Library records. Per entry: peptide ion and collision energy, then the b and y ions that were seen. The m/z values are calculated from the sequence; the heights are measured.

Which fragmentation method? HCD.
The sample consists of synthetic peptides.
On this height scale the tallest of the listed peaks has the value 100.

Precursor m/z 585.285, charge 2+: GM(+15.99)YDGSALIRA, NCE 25
205.064, 52 (b2)
246.156, 16 (y2)
359.240, 11 (y3)
368.127, 13 (b3)
472.324, 12 (y4)
483.154, 9 (b4)
483.256, 8 (y9++)
540.176, 2 (b5)
540.761, 5 (b10++)
543.361, 16 (y5)
556.774, 6 (y10++)
627.208, 3 (b6)
630.393, 9 (y6)
687.415, 38 (y7)
698.245, 2 (b7)
802.442, 43 (y8)
811.329, 3 (b8)
924.413, 3 (b9)
965.505, 100 (y9)

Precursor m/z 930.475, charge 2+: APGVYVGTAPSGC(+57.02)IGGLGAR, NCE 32
169.097, 7 (b2)
175.119, 3 (y1)
226.119, 16 (b3)
246.156, 1 (y2)
303.178, 4 (y3)
325.187, 24 (b4)
416.262, 2 (y4)
473.283, 2 (y5)
474.240, 3 (y10++)
488.250, 19 (b5)
522.766, 5 (y11++)
530.305, 8 (y6)
558.285, 2 (y12++)
587.319, 14 (b6)
637.320, 1 (y14++)
643.389, 3 (y7)
644.340, 3 (b7)
686.854, 1 (y15++)
745.388, 4 (b8)
768.385, 1 (y16++)
803.419, 2 (y8)
816.425, 6 (b9)
860.441, 5 (y9)
894.957, 5 (y19++)
913.478, 1 (b10)
947.473, 4 (y10)
1044.526, 100 (y11)
1115.563, 29 (y12)
1216.610, 20 (y13)
1273.632, 92 (y14)
1330.646, 1 (b14)
1372.700, 42 (y15)
1444.689, 1 (b16)
1535.763, 36 (y16)
1634.832, 1 (y17)
1691.853, 6 (y18)

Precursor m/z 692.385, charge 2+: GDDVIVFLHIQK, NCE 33
147.113, 7 (y1)
173.056, 13 (b2)
275.171, 9 (y2)
288.083, 100 (b3)
387.151, 55 (b4)
388.255, 13 (y3)
393.237, 2 (y6++)
442.771, 3 (y7++)
499.313, 4 (y8++)
500.235, 14 (b5)
525.314, 32 (y4)
548.847, 1 (y9++)
599.304, 4 (b6)
606.361, 1 (y10++)
638.398, 18 (y5)
663.874, 1 (y11++)
746.372, 2 (b7)
785.467, 46 (y6)
859.456, 1 (b8)
884.535, 63 (y7)
996.515, 3 (b9)
997.619, 42 (y8)
1096.688, 3 (y9)
1109.599, 2 (b10)
1211.715, 1 (y10)
1237.658, 1 (b11)